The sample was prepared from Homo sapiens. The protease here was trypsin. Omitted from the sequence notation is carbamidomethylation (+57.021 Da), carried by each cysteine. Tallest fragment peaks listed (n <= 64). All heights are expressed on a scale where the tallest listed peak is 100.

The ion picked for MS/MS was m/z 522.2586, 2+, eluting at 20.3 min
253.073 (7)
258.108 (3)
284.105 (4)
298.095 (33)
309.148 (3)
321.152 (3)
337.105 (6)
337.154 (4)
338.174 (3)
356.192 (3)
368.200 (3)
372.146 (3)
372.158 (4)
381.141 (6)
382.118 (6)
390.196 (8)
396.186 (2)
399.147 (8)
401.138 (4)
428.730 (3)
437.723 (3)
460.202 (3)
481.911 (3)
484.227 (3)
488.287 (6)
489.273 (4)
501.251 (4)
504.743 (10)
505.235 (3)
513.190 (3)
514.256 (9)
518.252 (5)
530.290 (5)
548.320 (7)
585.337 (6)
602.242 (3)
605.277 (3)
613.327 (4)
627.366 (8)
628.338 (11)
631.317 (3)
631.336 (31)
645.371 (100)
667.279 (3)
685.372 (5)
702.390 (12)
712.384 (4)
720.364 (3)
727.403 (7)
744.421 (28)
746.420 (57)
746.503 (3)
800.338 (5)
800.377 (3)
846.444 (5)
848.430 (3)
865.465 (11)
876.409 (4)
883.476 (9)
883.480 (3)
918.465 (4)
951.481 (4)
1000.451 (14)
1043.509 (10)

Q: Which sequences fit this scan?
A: {"CHTPPLYR": 0.98}

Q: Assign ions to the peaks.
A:
548.32,y4
645.37,y5
746.42,y6
883.48,y7
298.10,b2
399.15,b3
865.47,y7-H2O
1043.51,precursor

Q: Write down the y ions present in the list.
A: y4, y5, y6 and y7.

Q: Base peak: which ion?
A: The peak at m/z 645.371 belongs to y5, i.e. the last 5 residues (PPLYR), charge 1+.

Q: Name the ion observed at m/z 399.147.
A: The identity of the m/z 399.147 peak is b3: the first 3 residues (CHT), charge 1+.